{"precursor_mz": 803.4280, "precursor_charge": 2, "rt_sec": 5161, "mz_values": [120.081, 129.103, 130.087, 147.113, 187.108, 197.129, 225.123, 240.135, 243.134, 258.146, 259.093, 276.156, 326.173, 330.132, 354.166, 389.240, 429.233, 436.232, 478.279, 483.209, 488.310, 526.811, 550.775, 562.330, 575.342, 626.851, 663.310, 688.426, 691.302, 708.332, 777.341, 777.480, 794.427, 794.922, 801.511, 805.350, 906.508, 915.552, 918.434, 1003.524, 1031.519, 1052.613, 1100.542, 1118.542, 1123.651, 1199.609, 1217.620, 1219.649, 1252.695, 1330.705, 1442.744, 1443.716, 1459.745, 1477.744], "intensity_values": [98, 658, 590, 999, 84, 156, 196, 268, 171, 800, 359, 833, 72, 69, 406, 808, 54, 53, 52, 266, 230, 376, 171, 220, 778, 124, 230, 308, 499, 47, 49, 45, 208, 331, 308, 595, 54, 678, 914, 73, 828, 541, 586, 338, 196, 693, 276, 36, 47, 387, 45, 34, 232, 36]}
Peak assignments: y1 +K = 147.113; y2 +E = 276.156; y3 +L = 389.240; y4 +V = 488.310; y5 +S = 575.342; y6 +I = 688.426; y7 +L = 801.511; y8 +N = 915.552; y9 +H = 1052.613; y9²⁺ = 526.811; y10 +A = 1123.651; y10²⁺ = 562.330; y11 +E = 1252.695; y11²⁺ = 626.851; b2 +[Gln->pyro-Glu]-QL = 225.123; b3 +E = 354.166; b4 +E = 483.209; b6 +AH = 691.302; b7 +N = 805.350; b8 +L = 918.434; b9 +I = 1031.519; b10 +S = 1118.542; b11 +V = 1217.620; b12 +L = 1330.705; b13 +E = 1459.745; y1-H2O = 129.103; y1-NH3 = 130.087; y2-H2O = 258.146; b10-H2O = 1100.542; b10-H2O²⁺ = 550.775; b11-H2O = 1199.609; a2 = 197.129; a3 = 326.173; a6 = 663.310; a9 = 1003.524; parent-H2O²⁺ = 794.427; parent-NH3²⁺ = 794.922; internal SV = 187.108; internal LE = 243.134; internal EE = 259.093; internal EEA = 330.132; internal SVLE = 429.233; internal AHNL = 436.232; internal HNLI = 478.279
Ranking:
* [Gln->pyro-Glu]-QLEEAHNLISVLEK 99%
PTMs: cyclisation to pyroglutamate on the N-terminus
Error: +0.3 ppm
Cleavages seen: 12 of 13
Protein's organism: Plasmodium falciparum
Order taken from the database: Q1-L2

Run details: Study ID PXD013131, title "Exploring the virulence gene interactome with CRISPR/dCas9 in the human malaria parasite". This sample is of Plasmodium falciparum 3D7 origin. The digesting enzyme was trypsin. Measured on Q Exactive HF-X (HCD).